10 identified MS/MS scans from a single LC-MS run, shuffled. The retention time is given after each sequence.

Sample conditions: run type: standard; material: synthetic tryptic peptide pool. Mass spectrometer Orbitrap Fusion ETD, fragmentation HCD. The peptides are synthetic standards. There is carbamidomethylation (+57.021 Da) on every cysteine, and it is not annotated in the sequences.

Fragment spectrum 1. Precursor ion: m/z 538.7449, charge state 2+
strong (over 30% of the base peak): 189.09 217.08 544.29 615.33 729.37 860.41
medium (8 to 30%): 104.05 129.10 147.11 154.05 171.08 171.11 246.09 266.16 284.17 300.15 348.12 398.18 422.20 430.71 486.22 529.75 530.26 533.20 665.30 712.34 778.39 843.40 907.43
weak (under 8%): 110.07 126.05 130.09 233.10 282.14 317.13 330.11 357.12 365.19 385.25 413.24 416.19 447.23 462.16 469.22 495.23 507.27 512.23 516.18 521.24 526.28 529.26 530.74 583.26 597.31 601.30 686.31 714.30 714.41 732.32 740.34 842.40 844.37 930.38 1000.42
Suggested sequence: SEMNAPYHK
Confidence in the match: confident
Fragment matches: 217.08 (b2), 860.41 (y7), 544.29 (y4), 189.09 (a2), 729.37 (y6), 615.33 (y5), 430.71 (y7++), 104.05 (imm(M)), 284.17 (y2), 246.09 (int(MN)), 147.11 (y1), 129.10 (y1-H2O), 712.34 (y6-NH3), 533.20 (b5), 266.16 (y2-H2O), 422.20 (y7-NH3++), 486.22 (y8-H2O++), 398.18 (int(PYH)), 348.12 (b3), 526.28 (y4-H2O), 130.09 (y1-NH3), 317.13 (int(MNA)), 110.07 (imm(H)), 447.23 (y3), 462.16 (b4), 930.38 (b8), 469.22 (int(APYH)), 495.23 (y8++), 516.18 (b5-NH3), 330.11 (b3-H2O), 365.19 (y6++)
Retention time: 14.2 min

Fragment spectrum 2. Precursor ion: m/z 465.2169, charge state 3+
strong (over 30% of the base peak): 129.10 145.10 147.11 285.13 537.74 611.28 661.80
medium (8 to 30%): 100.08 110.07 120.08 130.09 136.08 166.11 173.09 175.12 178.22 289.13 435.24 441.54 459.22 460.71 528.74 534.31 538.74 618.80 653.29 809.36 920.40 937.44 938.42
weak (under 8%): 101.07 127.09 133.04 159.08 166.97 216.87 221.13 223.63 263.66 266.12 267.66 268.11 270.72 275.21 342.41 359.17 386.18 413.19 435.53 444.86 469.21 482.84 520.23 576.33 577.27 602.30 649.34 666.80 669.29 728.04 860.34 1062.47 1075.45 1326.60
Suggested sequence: ATFHQCDVCKK
Confidence in the match: confident
Fragment matches: 537.74 (y8++), 611.28 (y9++), 129.10 (y1-H2O), 661.80 (y10++), 145.10 (a2), 285.13 (int(FH)), 147.11 (y1), 534.31 (y4), 120.08 (imm(F)), 920.40 (y7-NH3), 110.07 (imm(H)), 435.24 (y3), 173.09 (b2), 809.36 (y6), 653.29 (y10-NH3++), 441.54 (y10+++), 130.09 (y1-NH3), 460.71 (y7-NH3++), 528.74 (y8-H2O++), 289.13 (int(CK)), 469.21 (y7++), 267.66 (y4++), 275.21 (y2), 649.34 (y5), 101.07 (imm(Q)), 860.34 (b7), 413.19 (int(FHQ)), 133.04 (imm(C(cam))), 266.12 (int(HQ)), 386.18 (int(TFH))
Retention time: 12.3 min

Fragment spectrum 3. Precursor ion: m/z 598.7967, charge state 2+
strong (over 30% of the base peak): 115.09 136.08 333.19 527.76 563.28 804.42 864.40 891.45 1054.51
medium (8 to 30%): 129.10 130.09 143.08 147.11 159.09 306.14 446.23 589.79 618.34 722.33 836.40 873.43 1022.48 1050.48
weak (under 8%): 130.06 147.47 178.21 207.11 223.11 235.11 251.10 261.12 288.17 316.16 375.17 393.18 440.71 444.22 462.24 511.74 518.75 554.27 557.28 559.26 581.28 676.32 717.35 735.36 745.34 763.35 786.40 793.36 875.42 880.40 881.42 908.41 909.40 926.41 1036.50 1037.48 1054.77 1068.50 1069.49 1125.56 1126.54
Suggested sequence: AAYSWREWK
Confidence in the match: confident
Fragment matches: 891.45 (y6), 527.76 (y7++), 136.08 (imm(Y)), 1054.51 (y7), 864.40 (b7), 563.28 (y8++), 333.19 (y2), 804.42 (y5), 115.09 (a2), 147.11 (y1), 143.08 (b2), 1050.48 (b8), 446.23 (y6++), 129.10 (y1-H2O), 618.34 (y4), 130.09 (y1-NH3), 589.79 (precursor-H2O++), 836.40 (a7), 159.09 (imm(W)), 306.14 (b3), 873.43 (y6-H2O), 1022.48 (a8), 207.11 (int(AY-CO)), 518.75 (y7-H2O++), 735.36 (b6), 1125.56 (y8), 1037.48 (y7-NH3), 251.10 (int(YS)), 1036.50 (y7-H2O), 393.18 (b4), 223.11 (int(YS-CO)), 316.16 (y2-NH3), 786.40 (y5-H2O), 717.35 (b6-H2O), 554.27 (y8-H2O++), 444.22 (y3-H2O), 462.24 (y3), 559.26 (int(SWRE)), 235.11 (int(AY)), 375.17 (b4-H2O)
Retention time: 30.2 min

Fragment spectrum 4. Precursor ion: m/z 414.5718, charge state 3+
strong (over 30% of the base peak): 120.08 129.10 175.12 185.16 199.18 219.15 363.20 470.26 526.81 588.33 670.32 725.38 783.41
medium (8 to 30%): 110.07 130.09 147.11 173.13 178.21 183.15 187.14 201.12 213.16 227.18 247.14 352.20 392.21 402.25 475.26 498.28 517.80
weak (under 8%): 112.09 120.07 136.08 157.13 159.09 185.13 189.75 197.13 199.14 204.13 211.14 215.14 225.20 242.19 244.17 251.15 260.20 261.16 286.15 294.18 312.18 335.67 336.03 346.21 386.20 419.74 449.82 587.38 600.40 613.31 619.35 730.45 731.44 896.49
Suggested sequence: FVVILGDSVHR
Confidence in the match: confident
Fragment matches: 120.08 (imm(F)), 783.41 (y7), 670.32 (y6), 219.15 (a2), 175.12 (y1), 498.28 (y4), 110.07 (imm(H)), 247.14 (b2), 392.21 (y7++), 312.18 (y2), 613.31 (y5), 346.21 (b3), 896.49 (y8), 335.67 (y6++), 112.09 (imm(R-NH3))
Retention time: 36.9 min

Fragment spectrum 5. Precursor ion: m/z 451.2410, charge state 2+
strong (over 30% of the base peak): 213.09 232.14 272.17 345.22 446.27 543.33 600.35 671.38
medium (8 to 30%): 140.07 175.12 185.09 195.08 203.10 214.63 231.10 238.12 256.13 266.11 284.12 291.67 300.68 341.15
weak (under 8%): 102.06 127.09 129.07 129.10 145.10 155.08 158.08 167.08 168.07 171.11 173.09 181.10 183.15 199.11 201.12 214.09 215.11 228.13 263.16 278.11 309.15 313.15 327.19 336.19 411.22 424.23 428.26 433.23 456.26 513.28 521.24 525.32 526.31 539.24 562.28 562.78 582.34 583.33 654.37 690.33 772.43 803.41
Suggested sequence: ETAGPTLGR
Confidence in the match: confident
Fragment matches: 543.33 (y5), 600.35 (y6), 671.38 (y7), 272.17 (y5++), 232.14 (y2), 446.27 (y4), 345.22 (y3), 213.09 (b2-H2O), 238.12 (int(GPT-H2O)), 284.12 (b3-H2O), 203.10 (a2), 291.67 (y6-H2O++), 300.68 (y6++), 231.10 (b2), 175.12 (y1), 214.63 (y4-H2O++), 341.15 (b4-H2O), 256.13 (int(GPT)), 525.32 (y5-H2O), 155.08 (int(GP)), 127.09 (int(GP-CO)), 171.11 (int(LG)), 102.06 (a1), 582.34 (y6-H2O), 772.43 (y8), 173.09 (int(TA)), 263.16 (y5-H2O++), 199.11 (int(PT)), 145.10 (int(TA-CO)), 327.19 (y7-H2O++), 583.33 (y6-NH3), 129.07 (int(AG)), 181.10 (int(PT-H2O)), 539.24 (b6-H2O), 428.26 (y4-H2O), 214.09 (b2-H2O isotope), 215.11 (y2-NH3), 336.19 (y7++)
Retention time: 17.8 min

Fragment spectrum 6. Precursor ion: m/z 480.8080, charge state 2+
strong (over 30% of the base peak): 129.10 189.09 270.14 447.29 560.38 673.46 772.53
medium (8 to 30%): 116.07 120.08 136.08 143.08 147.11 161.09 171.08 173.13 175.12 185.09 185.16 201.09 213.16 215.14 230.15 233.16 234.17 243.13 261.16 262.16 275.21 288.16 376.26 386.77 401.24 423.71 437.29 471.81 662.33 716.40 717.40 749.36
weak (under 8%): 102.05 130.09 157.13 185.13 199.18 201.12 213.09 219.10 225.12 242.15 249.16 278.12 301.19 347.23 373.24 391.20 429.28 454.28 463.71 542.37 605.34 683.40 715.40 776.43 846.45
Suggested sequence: STVIIATKK
Confidence in the match: confident
Fragment matches: 673.46 (y6), 560.38 (y5), 270.14 (b3-H2O), 772.53 (y7), 189.09 (b2), 447.29 (y4), 129.10 (y1-H2O), 288.16 (b3), 161.09 (a2), 386.77 (y7++), 147.11 (y1), 185.16 (int(VI-CO)), 401.24 (b4), 376.26 (y3), 171.08 (b2-H2O), 471.81 (precursor-H2O++), 437.29 (y8++), 213.16 (int(VI)), 230.15 (int(TK)), 275.21 (y2), 173.13 (int(TV-CO)), 157.13 (int(IA-CO)), 201.12 (int(TV)), 130.09 (y1-NH3), 373.24 (a4), 301.19 (int(ATK)), 429.28 (y4-H2O), 185.13 (int(IA)), 542.37 (y5-H2O)
Retention time: 29.4 min

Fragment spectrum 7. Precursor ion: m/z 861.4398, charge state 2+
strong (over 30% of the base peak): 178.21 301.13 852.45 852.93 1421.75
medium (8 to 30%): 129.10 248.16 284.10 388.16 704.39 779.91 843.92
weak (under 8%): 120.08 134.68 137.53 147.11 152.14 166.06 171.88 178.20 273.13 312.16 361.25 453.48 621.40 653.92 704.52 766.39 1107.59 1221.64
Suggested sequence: YHSLNEELDFLITK
Confidence in the match: confident
Fragment matches: 301.13 (b2), 1421.75 (y12), 852.93 (precursor-NH3++), 248.16 (y2), 779.91 (y13++), 388.16 (b3), 129.10 (y1-H2O), 621.40 (y5), 1221.64 (y10), 361.25 (y3), 1107.59 (y9), 273.13 (a2), 147.11 (y1), 120.08 (imm(F))
Retention time: 47.7 min

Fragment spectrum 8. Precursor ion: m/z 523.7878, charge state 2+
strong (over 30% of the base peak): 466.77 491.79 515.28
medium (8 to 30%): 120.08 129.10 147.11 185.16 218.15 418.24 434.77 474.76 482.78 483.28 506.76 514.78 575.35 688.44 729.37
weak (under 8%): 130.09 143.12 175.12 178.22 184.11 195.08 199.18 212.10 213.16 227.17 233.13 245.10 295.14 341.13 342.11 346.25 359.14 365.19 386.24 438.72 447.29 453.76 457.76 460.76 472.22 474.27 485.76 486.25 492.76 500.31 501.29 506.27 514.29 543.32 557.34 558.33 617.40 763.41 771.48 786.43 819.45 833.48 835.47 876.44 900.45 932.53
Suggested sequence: NPM(ox)IQTKAK
Confidence in the match: confident
Fragment matches: 466.77 (y8++), 491.79 (precursor-CH4SO++), 515.28 (precursor-NH3++), 434.77 (y8-CH4SO++), 688.44 (y6), 418.24 (y7++), 129.10 (y1-H2O), 575.35 (y5), 147.11 (y1), 218.15 (y2), 514.78 (precursor-H2O++), 835.47 (y7), 447.29 (y4), 457.76 (y8-H2O++), 359.14 (b3), 386.24 (y7-CH4SO++), 212.10 (b2), 245.10 (int(PM(ox))), 771.48 (y7-CH4SO), 184.11 (a2), 130.09 (y1-NH3), 472.22 (b4), 346.25 (y3), 195.08 (b2-NH3), 558.33 (y5-NH3), 295.14 (b3-CH4SO), 557.34 (y5-H2O), 341.13 (b3-H2O), 342.11 (b3-NH3)
Retention time: 44.9 min

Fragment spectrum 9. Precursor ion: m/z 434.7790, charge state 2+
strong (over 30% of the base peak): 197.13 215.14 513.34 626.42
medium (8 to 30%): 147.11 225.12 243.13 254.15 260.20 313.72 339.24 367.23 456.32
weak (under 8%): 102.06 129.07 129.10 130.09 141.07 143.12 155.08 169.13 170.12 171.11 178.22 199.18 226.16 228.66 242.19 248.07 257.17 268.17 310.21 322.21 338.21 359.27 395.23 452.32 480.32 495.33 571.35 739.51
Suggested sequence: ELLGPVLK
Confidence in the match: confident
Fragment matches: 513.34 (y5), 626.42 (y6), 215.14 (a2), 197.13 (int(PV)), 456.32 (y4), 260.20 (y2), 367.23 (int(LGPV)), 254.15 (int(GPV)), 243.13 (b2), 147.11 (y1), 225.12 (b2-H2O), 313.72 (y6++), 169.13 (int(PV-CO)), 338.21 (b3-H2O), 228.66 (y4++), 129.10 (y1-H2O), 310.21 (int(PVL)), 171.11 (int(LG)), 130.09 (y1-NH3), 155.08 (int(GP)), 242.19 (y2-H2O), 395.23 (b4-H2O), 102.06 (a1), 359.27 (y3), 268.17 (int(LGP)), 739.51 (y7), 143.12 (int(LG-CO)), 257.17 (y5++)
Retention time: 37.6 min

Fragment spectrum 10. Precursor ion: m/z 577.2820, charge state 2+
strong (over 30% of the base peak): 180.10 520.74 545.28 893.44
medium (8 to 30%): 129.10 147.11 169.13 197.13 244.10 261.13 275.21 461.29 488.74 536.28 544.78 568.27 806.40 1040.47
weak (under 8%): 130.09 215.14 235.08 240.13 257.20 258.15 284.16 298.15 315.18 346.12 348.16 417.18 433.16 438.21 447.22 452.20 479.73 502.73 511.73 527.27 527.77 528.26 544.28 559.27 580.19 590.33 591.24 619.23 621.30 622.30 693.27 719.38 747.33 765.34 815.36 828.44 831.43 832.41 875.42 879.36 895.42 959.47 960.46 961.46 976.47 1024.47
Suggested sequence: LM(ox)SSEEWKK
Confidence in the match: confident
Fragment matches: 893.44 (y7), 545.28 (precursor-CH4SO++), 520.74 (y8++), 261.13 (b2), 129.10 (y1-H2O), 568.27 (precursor-H2O++), 806.40 (y6), 147.11 (y1), 1040.47 (y8), 488.74 (y8-CH4SO++), 197.13 (b2-CH4SO), 275.21 (y2), 461.29 (y3), 976.47 (y8-CH4SO), 511.73 (y8-H2O++), 875.42 (y7-H2O), 590.33 (y4), 348.16 (b3), 433.16 (int(SSEE)), 315.18 (int(WK)), 719.38 (y5), 130.09 (y1-NH3), 438.21 (y7-H2O++), 815.36 (b7-CH4SO), 447.22 (y7++), 879.36 (b7), 235.08 (int(M(ox)S)), 693.27 (b6), 284.16 (b3-CH4SO), 257.20 (y2-H2O), 417.18 (b4-H2O), 346.12 (int(SEE))
Retention time: 15.7 min